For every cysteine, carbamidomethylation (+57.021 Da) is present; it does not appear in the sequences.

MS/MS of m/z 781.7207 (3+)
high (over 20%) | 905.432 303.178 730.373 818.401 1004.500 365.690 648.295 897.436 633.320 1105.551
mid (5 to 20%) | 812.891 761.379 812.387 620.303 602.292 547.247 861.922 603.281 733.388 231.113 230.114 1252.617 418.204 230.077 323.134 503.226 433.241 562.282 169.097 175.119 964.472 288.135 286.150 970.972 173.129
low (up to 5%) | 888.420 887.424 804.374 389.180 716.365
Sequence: ASFTNVIETQFTVSGLTEDQR (0.99)
Chemical formula: C101H159N27O37
Calculated mass: 2342.1390 Da
Precursor error: +0.5 ppm
Share of listed intensity explained: 65%
Cleavages seen: 13 of 20
Protein match: Titin (Ttn, A2ASS6)
Residues: 25359-25379
Protein's organism: Mus musculus
Precursor neutral mass: 2342.140 Da
Peak annotations: 175.12 (y1) | 303.18 (y2) | 418.20 (y3) | 547.25 (y4) | 648.30 (y5) | 761.38 (y6) | 818.40 (y7) | 905.43 (y8) | 1004.50 (y9) | 1105.55 (y10) | 1252.62 (y11) | 620.30 (b6) | 733.39 (b7) | 286.15 (y2-17) | 887.42 (y8-18) | 288.14 (b3-18) | 389.18 (b4-18) | 503.23 (b5-18) | 602.29 (b6-18) | 603.28 (b6-17) | 716.37 (b7-17) | 230.11 (int(TQ)) | 888.42 (y8-18 13C)

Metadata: This sample is of Mus musculus origin. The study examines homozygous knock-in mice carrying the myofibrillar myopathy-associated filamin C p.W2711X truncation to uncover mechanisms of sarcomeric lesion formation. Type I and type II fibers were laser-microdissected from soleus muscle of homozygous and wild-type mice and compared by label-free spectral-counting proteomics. Conditions of this sample: material: soleus muscle fiber sarcoplasm, laser-microdissected; extract: tryptic digest. enzyme=trypsin. Tandem mass spectra were obtained on Q Exactive.